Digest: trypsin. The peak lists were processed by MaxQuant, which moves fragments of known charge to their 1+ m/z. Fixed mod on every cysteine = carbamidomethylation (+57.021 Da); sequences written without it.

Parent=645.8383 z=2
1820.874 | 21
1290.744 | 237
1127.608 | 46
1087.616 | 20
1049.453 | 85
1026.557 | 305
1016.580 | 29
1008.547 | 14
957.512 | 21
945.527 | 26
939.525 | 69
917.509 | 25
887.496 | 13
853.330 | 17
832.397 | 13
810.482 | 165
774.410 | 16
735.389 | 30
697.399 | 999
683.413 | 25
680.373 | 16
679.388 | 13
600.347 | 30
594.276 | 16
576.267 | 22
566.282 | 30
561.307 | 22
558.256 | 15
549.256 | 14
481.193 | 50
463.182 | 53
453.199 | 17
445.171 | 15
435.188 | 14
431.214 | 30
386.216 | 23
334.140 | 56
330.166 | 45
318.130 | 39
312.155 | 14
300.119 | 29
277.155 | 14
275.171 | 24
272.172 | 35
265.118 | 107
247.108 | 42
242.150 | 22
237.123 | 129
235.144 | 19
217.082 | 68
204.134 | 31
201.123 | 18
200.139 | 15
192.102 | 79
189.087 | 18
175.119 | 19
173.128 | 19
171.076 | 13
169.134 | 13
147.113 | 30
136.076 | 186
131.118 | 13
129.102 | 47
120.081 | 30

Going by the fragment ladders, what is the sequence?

The precursor appears at m/z 645.8383 with charge 2+; its neutral mass is 1289.662 Da.

y ions: C-terminus first, starting mass water plus a proton (19.018):
y1 175.119: +156.101 = R
y2 272.172: +97.053 = P
y3 386.216: +114.044 = N
y5 600.347: +214.131 = possibly L/I + T
y6 697.399: +97.052 = P
y7 810.482: +113.083 = L/I
y8 939.525: +129.043 = E
y9 1026.557: +87.032 = S
y10 1127.608: +101.051 = T
Spacing between the final y ion and MH+: 163.06 = Y

b series, reading in from the N-terminus, initial value a proton (1.007):
b2 265.118: +264.111 = possibly T + Y
b4 481.193: +216.075 = possibly D + T, or E + S
b5 594.276: +113.083 = L/I

Reading, N- to C-terminus: YTSELP{214.131}NPR (unresolved stretches are given as masses). Each L may be isoleucine.

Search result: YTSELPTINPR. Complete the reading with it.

The gap of 214.131 is TI, calculated 214.132.
Peptide mass: 1289.662 Da (calculated).

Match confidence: 0.99
Peak identities: 136.08 (imm. Y); 171.08 (int(TS-H2O)); 175.12 (y1); 189.09 (int(TS)); 217.08 (int(SE)); 237.12 (a2); 247.11 (b2-H2O); 265.12 (b2); 272.17 (y2); 300.12 (int(TSE-H2O)); 312.16 (int(SEL-H2O)); 318.13 (int(TSE)); 330.17 (int(SEL)); 334.14 (b3-H2O); 386.22 (y3); 431.21 (int(TSEL)); 453.20 (a4); 463.18 (b4-H2O); 481.19 (b4); 566.28 (a5); 576.27 (b5-H2O); 594.28 (b5); 600.35 (y5); 679.39 (y6-H2O); 680.37 (y6-NH3); 697.40 (y6); 810.48 (y7); 939.53 (y8); 1008.55 (y9-H2O); 1026.56 (y9); 1127.61 (y10)